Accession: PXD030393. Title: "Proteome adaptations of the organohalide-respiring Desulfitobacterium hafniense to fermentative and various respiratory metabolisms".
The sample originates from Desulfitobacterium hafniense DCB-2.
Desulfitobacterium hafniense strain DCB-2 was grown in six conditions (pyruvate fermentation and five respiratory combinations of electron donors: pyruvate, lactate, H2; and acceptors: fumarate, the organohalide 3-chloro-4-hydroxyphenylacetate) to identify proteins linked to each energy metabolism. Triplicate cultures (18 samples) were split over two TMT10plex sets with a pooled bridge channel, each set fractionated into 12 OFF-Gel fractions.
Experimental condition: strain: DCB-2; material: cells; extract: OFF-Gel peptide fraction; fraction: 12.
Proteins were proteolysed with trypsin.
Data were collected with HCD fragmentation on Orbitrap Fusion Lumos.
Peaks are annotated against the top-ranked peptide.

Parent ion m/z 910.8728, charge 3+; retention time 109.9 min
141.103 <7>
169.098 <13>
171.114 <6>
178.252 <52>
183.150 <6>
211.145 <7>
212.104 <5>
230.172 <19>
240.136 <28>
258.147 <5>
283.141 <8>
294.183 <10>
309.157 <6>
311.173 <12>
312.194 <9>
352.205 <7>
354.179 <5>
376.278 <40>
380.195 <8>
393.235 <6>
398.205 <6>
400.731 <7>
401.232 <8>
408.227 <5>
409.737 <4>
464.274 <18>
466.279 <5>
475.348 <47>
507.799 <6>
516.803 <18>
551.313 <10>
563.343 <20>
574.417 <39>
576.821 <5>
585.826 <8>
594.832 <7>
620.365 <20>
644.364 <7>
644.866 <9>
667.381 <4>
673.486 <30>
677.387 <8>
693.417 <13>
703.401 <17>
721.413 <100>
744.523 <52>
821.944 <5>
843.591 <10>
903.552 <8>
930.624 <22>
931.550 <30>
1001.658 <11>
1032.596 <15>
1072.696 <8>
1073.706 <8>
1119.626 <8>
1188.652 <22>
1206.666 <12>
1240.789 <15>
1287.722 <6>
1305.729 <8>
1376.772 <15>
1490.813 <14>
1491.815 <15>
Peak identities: 376.278: y1+ +K(tmt); 475.348: y2+ +V; 574.417: y3+ +V; 673.486: y4+ +V; 744.523: y5+ +A; 843.591: y6+ +V; 930.624: y7+ +S; 1001.658: y8+ +A; 1072.696: y9+ +A; 1240.789: y11+ +PA; 393.235: b1+ +(tmt)-Y; 464.274: b2+ +A; 563.343: b3+ +V; 620.365: b4+ +G; 721.413: b5+ +T; 931.550: b7+ +PL; 1032.596: b8+ +T; 1119.626: b9+ +S; 1206.666: b10+ +S; 1305.729: b11+ +V; 1376.772: b12+ +A; 1490.813: b13+ +N; 703.401: b5-H2O+; 1188.652: b10-H2O+; 1287.722: b11-H2O+; 693.417: a5+; 903.552: a7+; 141.103: internal-PA-CO; 169.098: internal-PA; 171.114: internal-AV; 183.150: internal-PL-CO; 211.145: internal-PL; 212.104: internal-NP; 240.136: internal-PAA; 258.147: internal-VGT; 283.141: internal-ANP; 294.183: internal-TPL-H2O; 311.173: internal-PAAA; 312.194: internal-TPL; 354.179: internal-ANPA; 398.205: internal-PAAAS; 230.172: cleaved tag; 1073.706: y9+ isotope; 1491.815: b13+ isotope
Plausible peptides:
#1 (tmt)-YAVGTPLTSSVANPAAASVAVVVK(tmt) | 99%
Mods: a TMT 6/10/11-plex tag on the N-terminus and a TMT 6/10/11-plex tag on K24 | Bonds covered: 21 of 23 | Protein's organism: Desulfitobacterium hafniense | Neutral mass: 2729.597 Da